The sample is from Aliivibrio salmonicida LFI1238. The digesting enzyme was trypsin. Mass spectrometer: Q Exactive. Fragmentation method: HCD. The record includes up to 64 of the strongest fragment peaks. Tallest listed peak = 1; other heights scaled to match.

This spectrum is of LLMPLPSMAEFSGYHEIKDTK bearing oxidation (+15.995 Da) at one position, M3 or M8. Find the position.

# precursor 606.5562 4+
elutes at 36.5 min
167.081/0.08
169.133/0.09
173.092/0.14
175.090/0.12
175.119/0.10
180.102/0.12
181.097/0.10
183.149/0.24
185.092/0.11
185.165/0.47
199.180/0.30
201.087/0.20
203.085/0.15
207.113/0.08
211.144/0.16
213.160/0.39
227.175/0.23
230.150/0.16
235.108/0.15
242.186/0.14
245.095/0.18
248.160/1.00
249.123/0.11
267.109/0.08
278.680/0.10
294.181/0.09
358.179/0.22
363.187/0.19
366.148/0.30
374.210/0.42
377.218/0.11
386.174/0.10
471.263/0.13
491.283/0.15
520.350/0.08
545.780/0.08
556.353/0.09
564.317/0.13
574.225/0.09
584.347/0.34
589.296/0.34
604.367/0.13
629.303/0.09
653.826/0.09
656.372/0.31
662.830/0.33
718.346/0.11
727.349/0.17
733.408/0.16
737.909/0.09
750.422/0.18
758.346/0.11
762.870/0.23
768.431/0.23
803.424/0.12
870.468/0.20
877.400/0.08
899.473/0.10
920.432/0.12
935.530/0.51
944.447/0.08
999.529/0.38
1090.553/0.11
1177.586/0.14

b3 at 374.210, b5 at 584.347 and b7 at 768.431 will fit M3 but will not fit M8. The modification is assigned to M3: LLM[Oxidation]PLPSMAEFSGYHEIKDTK.

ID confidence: 99%
Assigned peaks:
167.08 internal PS-H2O
173.09 y3-H2O++
175.09 internal MA-CO
183.15 internal PL-CO
185.09 internal PS
199.18 a2
201.09 internal AE
203.09 internal MA
207.11 internal FS-CO
211.14 internal PL
227.18 b2
230.15 y2-H2O
235.11 internal FS
242.19 internal IK
245.10 internal M[Oxidation]P
248.16 y2
267.11 internal HE
358.18 internal LM[Oxidation]P
363.19 y3
374.21 b3
471.26 b4
491.28 y4
520.35 b5-CH4SO
545.78 y9++
556.35 a5
584.35 b5
589.30 y10++
604.37 y5
653.83 y11-H2O++
662.83 y11++
718.35 y12-H2O++
727.35 y12++
733.41 y6
750.42 b7-H2O
762.87 y13++
768.43 b7
870.47 y7
899.47 b8
920.43 y16++
1090.55 y9
1177.59 y10